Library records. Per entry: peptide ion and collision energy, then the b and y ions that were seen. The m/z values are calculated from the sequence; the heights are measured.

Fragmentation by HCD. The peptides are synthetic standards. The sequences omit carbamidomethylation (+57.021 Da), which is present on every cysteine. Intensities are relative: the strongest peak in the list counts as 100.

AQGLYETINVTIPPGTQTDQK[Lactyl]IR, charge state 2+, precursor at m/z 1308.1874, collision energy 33
m/z 175.1190 (6) y1, m/z 200.1030 (3) b2, m/z 257.1244 (5) b3, m/z 288.2030 (2) y2
m/z 616.3777 (10) y4, m/z 656.8464 (3) y11^2+, m/z 662.3144 (3) b6, m/z 763.3621 (3) b7
m/z 1089.5575 (5) b10, m/z 1118.5801 (4) y9, m/z 1215.6328 (4) y10, m/z 1312.6855 (100) y11
m/z 1425.7697 (6) y12, m/z 1526.8173 (13) y13, m/z 1625.8857 (4) y14, m/z 1739.9286 (3) y15

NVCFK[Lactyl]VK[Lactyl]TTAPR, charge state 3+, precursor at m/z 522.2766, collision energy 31
m/z 175.1190 (45) y1, m/z 214.1186 (39) b2, m/z 272.1717 (44) y2, m/z 343.2088 (28) y3
m/z 444.2565 (38) y4, m/z 545.3042 (100) y5, m/z 596.3402 (1) y9^2+, m/z 695.8554 (6) b11^2+
m/z 721.3338 (1) b5, m/z 725.8898 (2) y11^2+, m/z 745.4203 (25) y6, m/z 844.4887 (13) y7
m/z 1044.6047 (10) y8, m/z 1191.6732 (1) y9

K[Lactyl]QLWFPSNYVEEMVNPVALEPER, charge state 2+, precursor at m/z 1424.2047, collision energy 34
m/z 175.1190 (27) y1, m/z 329.1819 (100) b2, m/z 401.2143 (66) y3, m/z 442.2660 (88) b3
m/z 530.2569 (22) y4, m/z 628.3453 (17) b4, m/z 643.3409 (15) y5, m/z 714.3781 (30) y6
m/z 775.4138 (27) b5, m/z 910.4993 (65) y8, m/z 1024.5422 (40) y9, m/z 1123.6106 (15) y10
m/z 1159.5800 (17) b19^2+, m/z 1254.6511 (14) y11, m/z 1383.6937 (12) y12, m/z 1512.7363 (24) y13
m/z 1611.8047 (15) y14, m/z 1774.8680 (12) y15

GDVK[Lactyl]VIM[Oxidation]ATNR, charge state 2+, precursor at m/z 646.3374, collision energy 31
m/z 173.0557 (6) b2, m/z 175.1190 (100) y1, m/z 289.1619 (15) y2, m/z 304.6447 (1) y5^2+
m/z 390.2096 (13) y3, m/z 416.2177 (3) b7^2+, m/z 461.2467 (24) y4, m/z 472.2402 (15) b4
m/z 502.2601 (6) b9^2+, m/z 510.7790 (1) y8^2+, m/z 559.2816 (2) b10^2+, m/z 560.3132 (11) y9^2+
m/z 571.3086 (11) b5, m/z 608.2820 (21) y5, m/z 617.8267 (1) y10^2+, m/z 721.3661 (69) y6
m/z 820.4346 (67) y7, m/z 1020.5507 (8) y8, m/z 1119.6190 (1) y9

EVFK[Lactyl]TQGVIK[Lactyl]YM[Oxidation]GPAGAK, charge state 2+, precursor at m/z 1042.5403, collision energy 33
m/z 147.1128 (26) y1, m/z 229.1183 (56) b2, m/z 275.1714 (31) y3, m/z 376.1867 (12) b3
m/z 443.2613 (33) y5, m/z 500.2827 (100) y6, m/z 576.3028 (15) b4, m/z 647.3181 (37) y7
m/z 810.3815 (50) y8, m/z 1010.4976 (77) y9, m/z 1123.5817 (61) y10, m/z 1279.6715 (52) y12
m/z 1407.7301 (18) y13, m/z 1508.7777 (37) y14